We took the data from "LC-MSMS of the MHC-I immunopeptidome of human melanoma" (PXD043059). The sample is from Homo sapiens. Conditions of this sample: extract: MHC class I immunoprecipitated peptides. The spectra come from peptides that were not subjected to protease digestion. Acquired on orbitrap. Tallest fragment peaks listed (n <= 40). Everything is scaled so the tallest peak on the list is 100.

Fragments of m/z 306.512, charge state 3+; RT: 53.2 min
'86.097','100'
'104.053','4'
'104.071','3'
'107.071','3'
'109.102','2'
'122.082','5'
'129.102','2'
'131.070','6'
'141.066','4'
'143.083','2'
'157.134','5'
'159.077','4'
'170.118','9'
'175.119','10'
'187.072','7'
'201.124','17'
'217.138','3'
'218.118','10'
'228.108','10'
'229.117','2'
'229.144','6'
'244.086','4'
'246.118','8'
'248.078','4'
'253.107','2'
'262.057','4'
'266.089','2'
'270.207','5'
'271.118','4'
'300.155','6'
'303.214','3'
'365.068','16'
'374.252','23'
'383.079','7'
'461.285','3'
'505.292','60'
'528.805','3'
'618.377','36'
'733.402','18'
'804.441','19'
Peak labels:
175.119,y1
303.214,y2
374.252,y3
505.292,y4
618.377,y5
733.402,y6
804.441,y7
300.155,b3
157.134,a2
159.077,internal AD-CO
187.072,internal AD
201.124,internal DI-CO
229.117,internal DI
86.097,L/I immonium
104.053,M immonium
Proposed sequence: LADIMAKR (confidence 99%)
PTMs: none
Calculated mass: 916.5164 Da
Share of listed intensity explained: 71%
Protein: Large ribosomal subunit protein eL24 (RPL24, P83731)
Residues: 87-94
Observed mass: 916.514 Da
Residues the ladder does not order: none